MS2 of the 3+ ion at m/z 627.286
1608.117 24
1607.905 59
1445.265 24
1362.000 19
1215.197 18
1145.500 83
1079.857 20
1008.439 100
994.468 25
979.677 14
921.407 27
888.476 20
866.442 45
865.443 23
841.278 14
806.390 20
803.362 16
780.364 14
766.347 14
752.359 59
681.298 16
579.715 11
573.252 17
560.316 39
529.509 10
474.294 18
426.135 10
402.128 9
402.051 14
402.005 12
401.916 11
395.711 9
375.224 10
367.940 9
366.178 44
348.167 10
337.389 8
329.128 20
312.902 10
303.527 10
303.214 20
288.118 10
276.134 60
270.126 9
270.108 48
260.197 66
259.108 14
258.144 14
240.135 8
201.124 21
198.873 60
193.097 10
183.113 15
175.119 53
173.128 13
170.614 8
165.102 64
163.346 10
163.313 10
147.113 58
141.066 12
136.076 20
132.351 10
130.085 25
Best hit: FQVSC(cam)IHSDMDQEKR
Estimated confidence: 0.99
PTMs: carbamidomethylation on C5 | Explained intensity: 28% | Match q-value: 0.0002 | From protein: RNA helicase (G4LXB6) | Location: 283-297 | Measured neutral mass: 1878.836 Da
Fragment assignments: {"y8": 1008.439, "y9": 1145.500, "b2": 276.134, "y1": 175.119, "y4": 560.316, "y7": 921.407, "y2": 303.214, "y6": 806.390, "y9++": 573.252, "b2-NH3": 259.108}

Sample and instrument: Source species: Schistosoma mansoni. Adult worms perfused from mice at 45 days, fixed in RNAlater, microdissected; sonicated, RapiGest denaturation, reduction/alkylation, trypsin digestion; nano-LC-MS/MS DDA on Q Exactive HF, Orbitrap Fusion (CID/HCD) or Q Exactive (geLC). Conditions of this sample: material: esophageal fragment; time: adult, 45 days after mouse infection. enzyme=trypsin.